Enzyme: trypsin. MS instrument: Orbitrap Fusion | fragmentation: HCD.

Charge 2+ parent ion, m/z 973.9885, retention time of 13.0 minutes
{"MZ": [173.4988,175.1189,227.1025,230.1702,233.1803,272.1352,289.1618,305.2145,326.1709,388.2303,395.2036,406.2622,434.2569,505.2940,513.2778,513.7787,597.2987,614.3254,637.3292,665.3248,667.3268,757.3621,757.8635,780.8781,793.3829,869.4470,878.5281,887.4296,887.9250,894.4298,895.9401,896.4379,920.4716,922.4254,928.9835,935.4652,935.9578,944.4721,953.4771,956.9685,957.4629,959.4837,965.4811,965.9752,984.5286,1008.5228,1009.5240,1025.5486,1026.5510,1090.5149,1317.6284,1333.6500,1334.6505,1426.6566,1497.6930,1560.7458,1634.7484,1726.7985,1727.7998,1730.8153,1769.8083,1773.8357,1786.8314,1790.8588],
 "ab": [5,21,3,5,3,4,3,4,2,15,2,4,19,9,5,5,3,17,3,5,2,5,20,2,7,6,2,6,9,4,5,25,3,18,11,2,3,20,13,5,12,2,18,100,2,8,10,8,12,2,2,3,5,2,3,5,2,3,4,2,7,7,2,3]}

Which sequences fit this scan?
(+304.21)-EAC(+57.02)QEPASRPEVNR
Conf.: very high

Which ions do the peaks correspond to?
175.1189 -> y1, 289.1618 -> y2, 388.2303 -> y3, 614.3254 -> y5, 1025.5486 -> y9, 513.2778 -> y9 2+, 757.3621 -> y13 2+, 434.2569 -> b1, 505.2940 -> b2, 665.3248 -> b3, 793.3829 -> b4, 922.4254 -> b5, 1090.5149 -> b7, 1333.6500 -> b9, 667.3268 -> b9 2+, 272.1352 -> y2-NH3, 597.2987 -> y5-NH3, 1008.5228 -> y9-NH3, 406.2622 -> a1, 637.3292 -> a3, 894.4298 -> a5, 965.4811 -> precursor-NH3 2+, 326.1709 -> int(PEV), 305.2145 -> cleaved tag, 513.7787 -> y9 2+ isotope, 1334.6505 -> b9 isotope